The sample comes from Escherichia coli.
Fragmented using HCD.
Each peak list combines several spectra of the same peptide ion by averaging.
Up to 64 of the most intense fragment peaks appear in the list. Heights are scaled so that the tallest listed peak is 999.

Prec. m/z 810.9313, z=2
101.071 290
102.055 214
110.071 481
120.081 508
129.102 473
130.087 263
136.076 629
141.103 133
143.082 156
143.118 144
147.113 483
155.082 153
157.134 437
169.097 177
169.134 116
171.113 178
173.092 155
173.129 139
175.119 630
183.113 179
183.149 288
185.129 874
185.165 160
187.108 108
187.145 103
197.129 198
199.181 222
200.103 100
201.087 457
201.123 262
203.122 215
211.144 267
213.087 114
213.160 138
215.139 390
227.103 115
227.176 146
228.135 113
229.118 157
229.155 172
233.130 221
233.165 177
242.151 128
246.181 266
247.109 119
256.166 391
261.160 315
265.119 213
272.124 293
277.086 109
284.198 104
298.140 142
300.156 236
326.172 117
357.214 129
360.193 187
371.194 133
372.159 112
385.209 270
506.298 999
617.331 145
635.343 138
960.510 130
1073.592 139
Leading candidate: LAAEVLEM[Oxidation]IEPYVK
Certainty: almost certain, 99%
Mods: oxidation on M8
Share of listed intensity explained: 44%
Backbone bonds with an ion: 7 of 13
Order not fixed by the main ion series: L1-A2, V5-I9, P11-Y12
Peaks accounted for: 147.113 -> y1; 246.181 -> y2; 506.298 -> y4; 635.343 -> y5; 185.129 -> b2; 256.166 -> b3; 385.209 -> b4; 129.102 -> y1-H2O; 130.087 -> y1-NH3; 229.155 -> y2-NH3; 617.331 -> y5-H2O; 960.510 -> y8-CH4SO; 1073.592 -> y9-CH4SO; 157.134 -> a2; 357.214 -> a4; 272.124 -> int(AAE); 300.156 -> int(AEV); 360.193 -> int(PYV); 371.194 -> int(AAEV); 102.055 -> immonium E; 136.076 -> immonium Y